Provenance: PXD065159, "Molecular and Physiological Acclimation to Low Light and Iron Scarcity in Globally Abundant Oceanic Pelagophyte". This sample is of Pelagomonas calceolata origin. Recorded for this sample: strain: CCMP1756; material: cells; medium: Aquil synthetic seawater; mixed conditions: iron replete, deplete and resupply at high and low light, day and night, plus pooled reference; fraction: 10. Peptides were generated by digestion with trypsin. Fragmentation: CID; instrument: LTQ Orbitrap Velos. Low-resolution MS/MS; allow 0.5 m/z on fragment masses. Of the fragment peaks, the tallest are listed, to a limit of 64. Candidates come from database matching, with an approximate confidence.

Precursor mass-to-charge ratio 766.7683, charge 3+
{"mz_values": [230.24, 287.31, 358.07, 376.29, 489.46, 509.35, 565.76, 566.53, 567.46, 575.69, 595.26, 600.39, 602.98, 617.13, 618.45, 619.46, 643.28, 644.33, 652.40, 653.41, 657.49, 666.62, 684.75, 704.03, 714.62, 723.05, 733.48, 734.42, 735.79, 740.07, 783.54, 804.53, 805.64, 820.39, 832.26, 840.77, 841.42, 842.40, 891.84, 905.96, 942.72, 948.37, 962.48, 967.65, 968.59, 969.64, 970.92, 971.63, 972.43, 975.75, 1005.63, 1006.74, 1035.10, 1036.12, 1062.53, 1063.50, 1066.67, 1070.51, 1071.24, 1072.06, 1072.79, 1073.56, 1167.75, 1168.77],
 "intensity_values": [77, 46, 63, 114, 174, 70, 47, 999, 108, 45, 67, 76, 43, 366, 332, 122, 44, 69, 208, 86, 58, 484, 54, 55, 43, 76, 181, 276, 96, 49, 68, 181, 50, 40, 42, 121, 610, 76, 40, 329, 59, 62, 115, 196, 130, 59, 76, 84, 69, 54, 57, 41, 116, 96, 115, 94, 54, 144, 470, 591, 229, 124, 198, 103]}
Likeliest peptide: (+229.16)-GAGPFK(+229.16)DTVYADELK(+229.16)
Posterior probability: 0.99
Mods: a TMT 6/10/11-plex tag on the N-terminus, a TMT 6/10/11-plex tag on K6 and a TMT 6/10/11-plex tag on K15 | Calculated monoisotopic mass: 2297.2876 Da | Explained intensity: 52% | Cleavages seen: 10 of 14 | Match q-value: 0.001 | Order not shown by the fragments: A2-G3, P4-D7
Interpreted peaks: 376.29 y1 | 489.46 y2 | 618.45 y3 | 733.48 y4 | 804.53 y5 | 967.65 y6 | 1066.67 y7 | 1167.75 y8 | 942.72 y12++ | 287.31 b1 | 566.53 b7++ | 617.13 b8++ | 666.62 b9++ | 783.54 b11++ | 841.42 b12++ | 905.96 b13++ | 600.39 y3-H2O | 657.49 b9-H2O++ | 619.46 y3 13C | 805.64 y5 13C | 968.59 y6 13C | 1168.77 y8 13C